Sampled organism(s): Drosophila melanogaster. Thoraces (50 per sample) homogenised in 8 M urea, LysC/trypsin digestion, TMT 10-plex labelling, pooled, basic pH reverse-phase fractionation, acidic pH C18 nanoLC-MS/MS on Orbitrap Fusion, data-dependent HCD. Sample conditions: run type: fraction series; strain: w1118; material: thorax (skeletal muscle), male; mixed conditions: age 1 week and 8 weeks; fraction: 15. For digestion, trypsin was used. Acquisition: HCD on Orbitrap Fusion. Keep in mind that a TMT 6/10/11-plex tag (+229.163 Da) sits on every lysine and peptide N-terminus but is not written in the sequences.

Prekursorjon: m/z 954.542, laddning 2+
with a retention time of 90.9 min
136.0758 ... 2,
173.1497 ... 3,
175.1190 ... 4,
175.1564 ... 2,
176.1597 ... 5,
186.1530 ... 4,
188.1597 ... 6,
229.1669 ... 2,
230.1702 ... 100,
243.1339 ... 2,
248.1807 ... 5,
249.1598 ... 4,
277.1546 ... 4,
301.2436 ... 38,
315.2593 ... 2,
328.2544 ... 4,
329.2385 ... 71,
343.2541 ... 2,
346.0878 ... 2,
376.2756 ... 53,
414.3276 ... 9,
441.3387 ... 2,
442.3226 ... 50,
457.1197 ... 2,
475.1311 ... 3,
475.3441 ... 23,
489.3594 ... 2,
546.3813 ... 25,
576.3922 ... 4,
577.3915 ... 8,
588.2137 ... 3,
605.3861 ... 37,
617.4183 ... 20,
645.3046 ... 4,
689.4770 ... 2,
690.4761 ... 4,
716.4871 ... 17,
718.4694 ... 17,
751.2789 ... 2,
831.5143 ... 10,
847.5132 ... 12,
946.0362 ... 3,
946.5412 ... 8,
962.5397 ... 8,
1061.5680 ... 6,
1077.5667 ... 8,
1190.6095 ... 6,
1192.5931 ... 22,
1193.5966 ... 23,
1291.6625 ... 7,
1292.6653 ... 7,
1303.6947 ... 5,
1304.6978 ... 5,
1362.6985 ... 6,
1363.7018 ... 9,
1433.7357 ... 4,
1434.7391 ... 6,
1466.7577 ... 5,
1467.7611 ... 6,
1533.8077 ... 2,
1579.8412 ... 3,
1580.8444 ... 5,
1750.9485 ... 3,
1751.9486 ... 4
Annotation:
y1 376.2756
y2 475.3441
y3 546.3813
y4 617.4183
y5 716.4871
y6 831.5143
y7 946.5412
y8 1061.5680
y9 1190.6095
y10 1303.6947
y11 1466.7577
y12 1579.8412
b1 329.2385
b2 442.3226
b3 605.3861
b4 718.4694
b5 847.5132
b6 962.5397
b7 1077.5667
b8 1192.5931
b9 1291.6625
b10 1362.6985
b11 1433.7357
a1 301.2436
a2 414.3276
a3 577.3915
a4 690.4761
int LE 243.1339
int IY-CO 249.1598
int IY 277.1546
int DDD 346.0878
int EDDD 475.1311
Imm-Y 136.0758
cleaved tag 230.1702
b8 iso1 1193.5966
b9 iso1 1292.6653
y10 iso1 1304.6978
b10 iso1 1363.7018
b11 iso1 1434.7391
y11 iso1 1467.7611
y12 iso1 1580.8444
Candidate sequences:
#1 VIYLEDDDVAAVK, 99%
Modifications: only the fixed ones | Elemental formula: C81[13C]8H144N16[15N]2O27 | Matched intensity: 90% | Source protein: glutamine--fructose-6-phosphate transaminase (isomerizing) (Gfat2, Q9VAW3) | Taxon: Drosophila melanogaster | Precursor neutral mass: 1907.069 Da | Order taken from the database: none